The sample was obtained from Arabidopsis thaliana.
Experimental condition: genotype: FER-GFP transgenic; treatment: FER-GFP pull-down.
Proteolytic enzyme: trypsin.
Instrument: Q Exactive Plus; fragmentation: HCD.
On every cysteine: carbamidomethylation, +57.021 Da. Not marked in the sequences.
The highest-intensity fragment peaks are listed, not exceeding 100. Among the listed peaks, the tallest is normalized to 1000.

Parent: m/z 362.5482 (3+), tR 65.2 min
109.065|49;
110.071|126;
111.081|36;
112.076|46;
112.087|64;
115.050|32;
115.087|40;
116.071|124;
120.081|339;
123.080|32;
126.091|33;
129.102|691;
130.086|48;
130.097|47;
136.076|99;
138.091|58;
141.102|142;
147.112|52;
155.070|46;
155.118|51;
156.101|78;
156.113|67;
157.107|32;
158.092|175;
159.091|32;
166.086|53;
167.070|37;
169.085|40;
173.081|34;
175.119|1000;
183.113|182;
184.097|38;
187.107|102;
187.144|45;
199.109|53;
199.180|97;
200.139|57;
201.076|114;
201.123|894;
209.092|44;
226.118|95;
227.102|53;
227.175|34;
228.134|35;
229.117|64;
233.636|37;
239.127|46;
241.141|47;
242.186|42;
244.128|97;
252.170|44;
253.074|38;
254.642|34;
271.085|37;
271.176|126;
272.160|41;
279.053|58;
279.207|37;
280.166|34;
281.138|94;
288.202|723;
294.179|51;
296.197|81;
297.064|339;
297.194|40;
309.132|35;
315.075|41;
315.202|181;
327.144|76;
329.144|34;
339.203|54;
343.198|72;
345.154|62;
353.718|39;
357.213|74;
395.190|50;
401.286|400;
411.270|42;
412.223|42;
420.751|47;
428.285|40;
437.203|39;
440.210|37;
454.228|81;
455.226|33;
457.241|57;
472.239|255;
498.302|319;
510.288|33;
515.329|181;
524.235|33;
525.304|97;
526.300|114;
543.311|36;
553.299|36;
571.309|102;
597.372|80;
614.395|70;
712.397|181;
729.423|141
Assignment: DLKDVNLIR (almost certain)
Error: -1.2 ppm | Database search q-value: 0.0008 | Neutral mass: 1084.623 Da | Residues the ladder does not order: D1-L2
Matched peaks:
- y1+, 175.119
- a2+, 201.123
- y2+, 288.202
- y3+, 401.286
- y4-NH3+, 498.302
- b4+, 472.239
- y6-NH3+, 712.397
- y4+, 515.329
- y1-NH3+, 158.092
- y6+, 729.423
- y2-NH3+, 271.176
- b5+, 571.309
- int(KD), 244.128
- int(LI-CO), 199.180
- b4-H2O+, 454.228
- y5-NH3+, 597.372
- b3+, 357.213
- int(KDV), 343.198
- y5+, 614.395
- imm R-NH3, 112.087
- b2+, 229.117
- int(KDVN), 457.241
- int(NL-CO), 200.139
- b3-H2O+, 339.203
- y7-NH3++, 420.751
- int(LK), 242.186
- a5+, 543.311
- b5-H2O+, 553.299
- int(NL), 228.134
- int(DVN), 329.144
- int(LI), 227.175
- y1-H2O+, 157.107